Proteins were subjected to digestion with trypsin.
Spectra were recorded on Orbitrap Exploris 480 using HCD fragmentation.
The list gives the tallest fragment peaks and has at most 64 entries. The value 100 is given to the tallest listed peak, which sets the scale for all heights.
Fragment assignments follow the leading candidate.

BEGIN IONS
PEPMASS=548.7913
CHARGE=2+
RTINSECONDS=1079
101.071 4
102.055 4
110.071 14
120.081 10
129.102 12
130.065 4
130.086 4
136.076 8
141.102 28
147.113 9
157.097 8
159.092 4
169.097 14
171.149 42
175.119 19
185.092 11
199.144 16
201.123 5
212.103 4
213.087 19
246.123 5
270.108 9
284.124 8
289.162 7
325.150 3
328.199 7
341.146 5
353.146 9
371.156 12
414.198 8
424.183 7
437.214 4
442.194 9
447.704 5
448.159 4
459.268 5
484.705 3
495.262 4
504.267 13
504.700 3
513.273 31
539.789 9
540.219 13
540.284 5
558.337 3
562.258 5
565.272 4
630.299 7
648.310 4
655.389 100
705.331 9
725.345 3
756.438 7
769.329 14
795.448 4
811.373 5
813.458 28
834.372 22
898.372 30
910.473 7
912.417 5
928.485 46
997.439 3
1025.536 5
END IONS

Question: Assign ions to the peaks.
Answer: 175.119 (y1); 459.268 (y4); 558.337 (y5); 655.389 (y6); 328.199 (y6 2+); 756.438 (y7); 813.458 (y8); 928.485 (y9); 1025.536 (y10); 513.273 (y10 2+); 169.097 (b2); 284.124 (b3); 341.146 (b4); 442.194 (b5); 795.448 (y8-H2O); 910.473 (y9-H2O); 504.267 (y10-H2O 2+); 424.183 (b5-H2O); 141.102 (a2); 414.198 (a5); 539.789 (precursor-H2O 2+); 540.284 (precursor-NH3 2+); 185.092 (PD-CO internal); 213.087 (PD internal); 270.108 (PDG internal); 371.156 (PDGT internal)

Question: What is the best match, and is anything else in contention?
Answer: APDGTPVNAVR [99%]

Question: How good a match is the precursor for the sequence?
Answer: Theoretical m/z 548.7909; mass error +0.7 ppm.

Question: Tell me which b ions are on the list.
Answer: b2, b3, b4 and b5.